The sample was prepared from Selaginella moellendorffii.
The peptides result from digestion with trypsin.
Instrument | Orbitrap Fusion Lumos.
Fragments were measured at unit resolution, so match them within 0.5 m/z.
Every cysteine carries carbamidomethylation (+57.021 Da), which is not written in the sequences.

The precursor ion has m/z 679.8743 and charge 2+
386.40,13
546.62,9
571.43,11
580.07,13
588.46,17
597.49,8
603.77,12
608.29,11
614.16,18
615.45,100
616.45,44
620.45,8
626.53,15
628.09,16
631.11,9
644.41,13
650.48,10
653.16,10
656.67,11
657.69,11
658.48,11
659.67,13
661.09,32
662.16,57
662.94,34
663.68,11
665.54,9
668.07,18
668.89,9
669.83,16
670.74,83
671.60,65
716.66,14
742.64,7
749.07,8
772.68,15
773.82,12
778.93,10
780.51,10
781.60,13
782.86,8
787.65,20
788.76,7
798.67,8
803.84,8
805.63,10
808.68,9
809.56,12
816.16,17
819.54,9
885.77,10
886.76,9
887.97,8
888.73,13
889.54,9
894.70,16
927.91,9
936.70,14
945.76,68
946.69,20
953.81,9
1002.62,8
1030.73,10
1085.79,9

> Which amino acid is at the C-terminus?
The residue is arginine (R).

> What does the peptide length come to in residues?
The peptide has 13 residues.

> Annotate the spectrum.
670.74	p-H2O(2+)
945.76	y9
787.65	y7
946.69	y9 iso1
588.46	y5
626.53	b7-NH3
716.66	y6
580.07	y11(2+)
888.73	y8
386.40	a4
1085.79	b11
889.54	y8 iso1
788.76	y7 iso1

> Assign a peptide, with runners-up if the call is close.
#1 ISNVGTAQSLNVR, 99%

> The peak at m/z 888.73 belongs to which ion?
The peak at m/z 888.73 belongs to y8, i.e. the last 8 residues (TAQSLNVR), charge 1+.

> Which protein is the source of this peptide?
Uncharacterized protein (SELMODRAFT_403803, D8QSK9), residues 223 to 235 (shared; other genes: 1).

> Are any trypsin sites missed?
Zero.